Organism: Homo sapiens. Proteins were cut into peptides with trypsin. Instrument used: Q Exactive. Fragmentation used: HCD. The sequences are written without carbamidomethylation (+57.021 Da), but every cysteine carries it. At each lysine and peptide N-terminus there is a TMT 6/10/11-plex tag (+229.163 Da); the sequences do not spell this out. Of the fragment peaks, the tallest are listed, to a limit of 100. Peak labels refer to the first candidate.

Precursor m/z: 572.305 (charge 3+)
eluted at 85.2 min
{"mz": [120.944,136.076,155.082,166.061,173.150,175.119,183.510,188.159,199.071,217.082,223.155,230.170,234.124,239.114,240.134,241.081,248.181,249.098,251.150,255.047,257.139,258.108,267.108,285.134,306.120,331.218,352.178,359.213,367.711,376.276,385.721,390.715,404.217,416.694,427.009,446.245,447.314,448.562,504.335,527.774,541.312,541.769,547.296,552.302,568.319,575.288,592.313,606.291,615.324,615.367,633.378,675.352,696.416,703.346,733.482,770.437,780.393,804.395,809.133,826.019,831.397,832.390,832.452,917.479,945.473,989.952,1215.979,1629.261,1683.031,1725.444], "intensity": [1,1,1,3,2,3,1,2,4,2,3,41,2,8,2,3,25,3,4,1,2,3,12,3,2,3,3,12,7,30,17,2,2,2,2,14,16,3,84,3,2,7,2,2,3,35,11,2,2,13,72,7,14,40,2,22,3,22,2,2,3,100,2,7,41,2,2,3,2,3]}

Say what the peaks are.
199.071 internal-SE-H2O | 217.082 internal-SE | 223.155 internal-LH-CO | 230.170 whole tag | 239.114 internal-HE-CO | 249.098 internal-HE-H2O | 251.150 internal-LH | 258.108 internal-EQ | 267.108 internal-HE | 331.218 a1 | 359.213 b1 | 376.276 y1 | 385.721 y5^2+ | 446.245 b2 | 447.314 y2 | 504.335 y3 | 541.769 b7^2+ | 547.296 a3 | 575.288 b3 | 606.291 b8^2+ | 615.367 y4-H2O | 633.378 y4 | 675.352 a4 | 703.346 b4 | 770.437 y5 | 804.395 a5 | 832.390 b5 | 917.479 a6 | 945.473 b6

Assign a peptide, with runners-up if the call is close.
* ESEQELHEGAK	99%

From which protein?
NFX1-type zinc finger-containing protein 1 (ZNFX1, Q9P2E3), residues 724 to 734.

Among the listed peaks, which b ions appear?
b1, b2, b3, b4, b5, b6, b7 and b8.

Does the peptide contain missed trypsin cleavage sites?
None.

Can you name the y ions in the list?
y1, y2, y3, y4 and y5.